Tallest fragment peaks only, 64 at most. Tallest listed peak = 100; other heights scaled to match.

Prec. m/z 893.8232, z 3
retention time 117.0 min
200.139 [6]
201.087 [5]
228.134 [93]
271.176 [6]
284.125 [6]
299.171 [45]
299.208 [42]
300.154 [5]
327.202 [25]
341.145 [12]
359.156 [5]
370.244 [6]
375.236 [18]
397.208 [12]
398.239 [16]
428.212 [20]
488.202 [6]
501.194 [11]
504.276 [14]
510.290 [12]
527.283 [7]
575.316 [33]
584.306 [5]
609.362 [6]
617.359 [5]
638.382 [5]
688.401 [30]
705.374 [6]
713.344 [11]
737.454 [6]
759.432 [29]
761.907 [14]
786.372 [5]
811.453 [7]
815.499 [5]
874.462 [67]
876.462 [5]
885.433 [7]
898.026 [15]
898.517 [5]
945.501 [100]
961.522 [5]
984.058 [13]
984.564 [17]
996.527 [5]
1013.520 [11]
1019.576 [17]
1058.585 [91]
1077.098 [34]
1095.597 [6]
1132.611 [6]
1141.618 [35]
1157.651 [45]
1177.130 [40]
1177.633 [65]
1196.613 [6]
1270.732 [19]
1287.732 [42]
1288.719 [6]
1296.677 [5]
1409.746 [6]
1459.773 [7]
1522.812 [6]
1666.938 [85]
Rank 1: VGAVAEN[Deamidated]ATAKPGELLVLADALAESLR, probability 99%
Modified residues: deamidation on N7 | Formula: C117H199N31O40 | Calculated monoisotopic mass: 2678.4491 Da | Matched intensity: 88% | Cleavages seen: 20 of 26 | Protein: Isoleucine--tRNA ligase (ileS, A1B835) | Protein positions: 284-310 | Organism: Paracoccus denitrificans
Explained peaks: 945.501 [y(9)] | 228.134 [b(3)] | 1058.585 [y(10)] | 1666.938 [y(16)] | 874.462 [y(8)] | 1177.633 [y(23)^2+i] | 1157.651 [y(11)] | 299.171 [internal GAVA] | 299.208 [a(4)] | 1177.130 [y(23)^2] | 1141.618 [y(22)^2] | 1077.098 [y(21)^2] | 575.316 [y(5)] | 688.401 [y(6)] | 759.432 [y(7)] | 327.202 [b(4)] | 1270.732 [y(12)] | 375.236 [y(3)] | 1019.576 [y(20)^2] | 984.564 [y(19)^2+i] | 398.239 [b(5)] | 898.026 [y(17)^2] | 504.276 [y(4)] | 761.907 [b(16)^2] | 984.058 [y(19)^2] | 510.290 [internal PGELL] | 397.208 [internal PGEL] | 1013.520 [b(11)] | 713.344 [b(8)] | 527.283 [b(6)] | 811.453 [b(17)^2] | 885.433 [b(10)] | 1132.611 [y(22)-H2O^2] | 609.362 [internal PGELLV] | 200.139 [a(3)] | 705.374 [b(15)^2] | 370.244 [a(5)] | 284.125 [internal PGE] | 1196.613 [b(25)^2] | 1522.812 [b(16)] | 271.176 [y(2)-NH3] | 1409.746 [b(15)] | 201.087 [internal AE] | 359.156 [internal N[Deamidated]ATA] | 300.154 [internal VAE] | 996.527 [b(21)^2] | 584.306 [b(13)^2]

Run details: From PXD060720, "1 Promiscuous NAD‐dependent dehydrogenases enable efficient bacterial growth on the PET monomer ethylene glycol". This sample is of Paracoccus denitrificans SD1 origin. Conditions of this sample: material: cells. The protease used was trypsin. Instrument: Orbitrap Exploris 480 (fragmentation by HCD).